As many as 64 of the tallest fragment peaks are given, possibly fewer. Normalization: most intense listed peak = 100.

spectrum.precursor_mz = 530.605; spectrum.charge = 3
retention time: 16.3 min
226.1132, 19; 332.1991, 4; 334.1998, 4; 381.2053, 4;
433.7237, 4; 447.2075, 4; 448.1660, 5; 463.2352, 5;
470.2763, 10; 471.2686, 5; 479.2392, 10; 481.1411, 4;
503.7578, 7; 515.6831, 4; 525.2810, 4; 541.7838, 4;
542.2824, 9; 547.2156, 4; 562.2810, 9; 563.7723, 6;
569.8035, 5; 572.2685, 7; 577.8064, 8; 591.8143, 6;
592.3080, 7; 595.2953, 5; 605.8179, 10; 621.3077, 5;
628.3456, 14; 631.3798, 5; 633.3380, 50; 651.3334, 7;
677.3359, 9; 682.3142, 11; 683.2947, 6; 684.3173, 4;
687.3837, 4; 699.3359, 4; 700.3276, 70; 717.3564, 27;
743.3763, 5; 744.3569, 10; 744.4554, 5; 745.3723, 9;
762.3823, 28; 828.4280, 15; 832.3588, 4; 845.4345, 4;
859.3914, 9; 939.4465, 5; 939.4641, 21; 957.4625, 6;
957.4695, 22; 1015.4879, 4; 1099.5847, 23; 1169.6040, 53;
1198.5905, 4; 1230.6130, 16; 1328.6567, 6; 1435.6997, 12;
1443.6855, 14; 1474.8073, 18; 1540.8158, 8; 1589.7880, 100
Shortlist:
1. RLAEDDKEGLMANK, probability 99%
Molecular formula: C65H112N20O24S; Calculated mass: 1588.7879 Da; Bond coverage: 8 of 13; Measured neutral mass: 1588.793 Da
Peak identities:
m/z 700.33: b6
m/z 633.34: y6
m/z 762.38: y7
m/z 717.36: y13++
m/z 828.43: b7
m/z 1443.69: b13
m/z 682.31: b6-H2O
m/z 744.36: y7-H2O
m/z 470.28: b4
m/z 479.24: b8++
m/z 957.46: b8
m/z 683.29: b6-NH3
m/z 939.45: b8-H2O
m/z 463.24: y4
m/z 332.20: y3

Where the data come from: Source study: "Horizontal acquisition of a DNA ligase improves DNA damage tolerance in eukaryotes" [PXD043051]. The sample derives from Adineta vaga. Experimental condition: material: whole animal soluble protein extract. The enzyme used for digestion was trypsin. Mass spectrometer: timsTOF Pro.